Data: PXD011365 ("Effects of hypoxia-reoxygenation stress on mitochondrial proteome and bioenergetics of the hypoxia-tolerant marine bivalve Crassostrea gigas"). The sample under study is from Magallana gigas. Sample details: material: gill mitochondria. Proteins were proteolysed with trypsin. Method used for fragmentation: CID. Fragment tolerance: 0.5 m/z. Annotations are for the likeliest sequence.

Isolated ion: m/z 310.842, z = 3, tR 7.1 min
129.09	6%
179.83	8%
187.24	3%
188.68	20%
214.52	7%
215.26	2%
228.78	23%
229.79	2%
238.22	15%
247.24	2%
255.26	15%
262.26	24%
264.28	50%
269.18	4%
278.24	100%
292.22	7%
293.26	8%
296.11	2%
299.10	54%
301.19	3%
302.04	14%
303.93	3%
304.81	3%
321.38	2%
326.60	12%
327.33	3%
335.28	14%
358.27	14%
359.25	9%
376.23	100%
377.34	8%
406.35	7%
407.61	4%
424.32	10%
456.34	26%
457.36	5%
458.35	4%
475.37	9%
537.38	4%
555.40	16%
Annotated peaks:
  262.26 y2
  376.23 y3
  188.68 y3^2+
  475.37 y4
  238.22 y4^2+
  327.33 b3
  456.34 b4
  228.78 b4^2+
  555.40 b5
  278.24 b5^2+
  335.28 b6^2+
  358.27 y3-18
  537.38 b5-18
  377.34 y3 M+1
Matches:
#1 GRIEVNSR 0.99
Chemical formula: C37H67N15O13; Calculated monoisotopic mass: 929.5043 Da; Bond coverage: 4 of 7; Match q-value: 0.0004; Residues the ladder does not order: G1-I3, S7-R8